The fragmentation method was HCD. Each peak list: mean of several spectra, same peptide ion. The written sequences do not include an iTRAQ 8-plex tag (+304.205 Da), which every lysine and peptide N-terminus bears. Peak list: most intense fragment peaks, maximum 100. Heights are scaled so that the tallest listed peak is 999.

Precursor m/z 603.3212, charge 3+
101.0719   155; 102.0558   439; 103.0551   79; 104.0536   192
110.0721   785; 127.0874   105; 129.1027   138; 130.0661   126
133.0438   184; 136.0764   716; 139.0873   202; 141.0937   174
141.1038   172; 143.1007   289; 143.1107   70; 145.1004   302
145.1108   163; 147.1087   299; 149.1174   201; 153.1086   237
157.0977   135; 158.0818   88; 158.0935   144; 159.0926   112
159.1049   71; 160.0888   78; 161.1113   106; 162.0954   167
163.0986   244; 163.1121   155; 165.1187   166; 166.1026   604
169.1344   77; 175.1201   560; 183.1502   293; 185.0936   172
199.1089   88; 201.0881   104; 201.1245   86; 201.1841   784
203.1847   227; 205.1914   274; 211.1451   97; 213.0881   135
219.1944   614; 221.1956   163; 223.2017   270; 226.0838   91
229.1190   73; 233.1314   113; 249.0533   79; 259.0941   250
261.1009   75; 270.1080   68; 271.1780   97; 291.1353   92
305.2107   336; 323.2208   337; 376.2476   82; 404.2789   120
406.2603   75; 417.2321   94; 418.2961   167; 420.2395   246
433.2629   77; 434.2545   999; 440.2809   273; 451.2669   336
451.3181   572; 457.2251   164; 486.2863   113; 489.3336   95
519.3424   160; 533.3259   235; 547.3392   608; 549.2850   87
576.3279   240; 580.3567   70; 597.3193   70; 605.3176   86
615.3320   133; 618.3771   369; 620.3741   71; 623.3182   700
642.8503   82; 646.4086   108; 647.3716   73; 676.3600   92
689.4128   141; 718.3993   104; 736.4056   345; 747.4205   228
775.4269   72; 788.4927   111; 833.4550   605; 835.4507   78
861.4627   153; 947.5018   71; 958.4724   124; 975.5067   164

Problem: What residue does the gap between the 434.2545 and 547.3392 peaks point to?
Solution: The observed gap, 113.0847, agrees with the residue mass of leucine or isoleucine (L/I), 113.0841.

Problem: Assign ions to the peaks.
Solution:
175.1201  y1 +R
451.2669  y3 +YL
623.3182  y5 +GD
736.4056  y6 +L
833.4550  y7 +P
417.2321  y7^2+
947.5018  y8 +N
434.2545  b1 +E
547.3392  b2 +L
618.3771  b3 +A
747.4205  b4 +E
861.4627  b5 +N
975.5067  b6 +N
158.0935  y1-NH3
271.1780  y2-NH3
433.2629  y3-H2O
718.3993  y6-H2O
958.4724  b6-NH3
406.2603  a1
519.3424  a2
597.3193  prec-H2O^3+
102.0558  imm E
136.0764  imm Y
305.2107  cleaved tag

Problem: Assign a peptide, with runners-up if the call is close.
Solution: ELAENNPLGDYLR
Assignment confidence: near certain, 99%
Also possible: -

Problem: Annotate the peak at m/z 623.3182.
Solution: The peak at m/z 623.3182 comes from y5, that is, the last 5 residues (GDYLR), charge 1+.